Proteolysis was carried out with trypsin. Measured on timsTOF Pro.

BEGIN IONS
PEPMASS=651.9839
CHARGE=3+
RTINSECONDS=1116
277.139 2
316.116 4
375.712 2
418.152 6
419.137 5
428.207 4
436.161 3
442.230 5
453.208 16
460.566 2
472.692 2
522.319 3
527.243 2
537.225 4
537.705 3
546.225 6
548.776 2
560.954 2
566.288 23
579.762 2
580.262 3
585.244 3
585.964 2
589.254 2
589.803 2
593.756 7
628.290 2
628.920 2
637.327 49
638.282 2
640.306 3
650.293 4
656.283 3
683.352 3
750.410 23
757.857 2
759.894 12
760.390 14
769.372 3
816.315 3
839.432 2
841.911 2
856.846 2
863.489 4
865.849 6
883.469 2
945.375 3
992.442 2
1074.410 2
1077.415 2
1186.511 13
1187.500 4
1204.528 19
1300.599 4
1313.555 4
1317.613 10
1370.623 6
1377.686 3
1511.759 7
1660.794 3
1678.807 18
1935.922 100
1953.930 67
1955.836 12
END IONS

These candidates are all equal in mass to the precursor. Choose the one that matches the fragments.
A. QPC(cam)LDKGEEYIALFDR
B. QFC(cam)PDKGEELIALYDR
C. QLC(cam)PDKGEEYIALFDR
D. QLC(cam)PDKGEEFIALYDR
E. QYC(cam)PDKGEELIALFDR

Best fit: B
Matched b and y ions: 0 for A, 13 for B, 0 for C, 7 for D and 0 for E.

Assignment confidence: 99%
Labelled peaks: parent = 1953.930; y5 = 637.327; y4 = 566.288; y6 = 750.410; b10 = 1204.528; y14 = 1678.807; y3 = 453.208; y13++ iso1 = 760.390; b10-H2O = 1186.511; y13++ = 759.894; b11 = 1317.613; b10-H2O++ = 593.756; b9++ = 546.225; b3-H2O = 418.152; b12-H2O = 1370.623; b3-NH3 = 419.137; b11-NH3 = 1300.599; y7 = 863.489; internal-GEE = 316.116; b10-NH3 = 1187.500; b11-H2O++ = 650.293; b9-H2O++ = 537.225; y14-H2O = 1660.794; b8-NH3 = 945.375; b9-NH3++ = 537.705; internal-PDKGEE = 656.283; b3 = 436.161; b9-NH3 = 1074.410; b8-H2O++ = 472.692; y6++ = 375.712; y10++ = 589.803; internal-PDKGE = 527.243